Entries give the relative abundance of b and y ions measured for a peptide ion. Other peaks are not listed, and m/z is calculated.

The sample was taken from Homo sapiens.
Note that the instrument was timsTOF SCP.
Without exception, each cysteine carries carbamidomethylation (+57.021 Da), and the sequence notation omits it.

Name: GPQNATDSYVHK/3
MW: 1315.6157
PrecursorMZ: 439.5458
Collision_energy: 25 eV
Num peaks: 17
284.17 487 y2
374.68 840 y6++
383.24 589 y3
397.18 758 b4
425.21 856 y7++
460.73 733 y8++
468.22 379 b5
517.75 727 y9++
546.30 440 y4
569.27 410 b6
581.78 999 y10++
630.30 574 y11++
633.34 200 y5
684.29 261 b7
748.36 610 y6
849.41 348 y7
920.45 236 y8

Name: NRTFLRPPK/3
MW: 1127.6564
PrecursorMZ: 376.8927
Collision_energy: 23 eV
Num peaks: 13
271.15 378 b2
341.22 443 y3
372.20 278 b3
379.24 692 y6++
394.73 999 b6++
429.76 573 y7++
443.26 792 b7++
491.78 591 b8++
497.32 331 y4
519.27 561 b4
610.40 390 y5
632.35 319 b5
788.45 189 b6

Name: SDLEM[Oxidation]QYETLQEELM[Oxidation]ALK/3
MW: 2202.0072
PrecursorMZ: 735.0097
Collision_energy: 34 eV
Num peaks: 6
331.23 454 y3
591.35 379 y5
720.29 613 b6
849.44 674 y7
883.35 356 b7
977.50 999 y8

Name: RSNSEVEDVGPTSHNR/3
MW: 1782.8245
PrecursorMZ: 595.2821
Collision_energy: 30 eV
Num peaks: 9
384.69 862 y7++
445.22 275 b4
459.20 892 b8++
574.26 999 b5
614.30 343 y5
711.35 503 y6
768.37 503 y7
867.44 534 y8
917.40 549 b8

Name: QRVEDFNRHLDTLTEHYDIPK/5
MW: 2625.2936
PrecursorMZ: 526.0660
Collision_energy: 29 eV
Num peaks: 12
244.17 47 y2
285.17 526 b2
513.28 426 b4
523.26 999 b8++
591.79 741 b9++
628.30 515 b5
635.34 168 y5
705.85 489 b11++
756.37 415 b12++
901.44 531 y7
1002.49 147 y8
1045.52 284 b8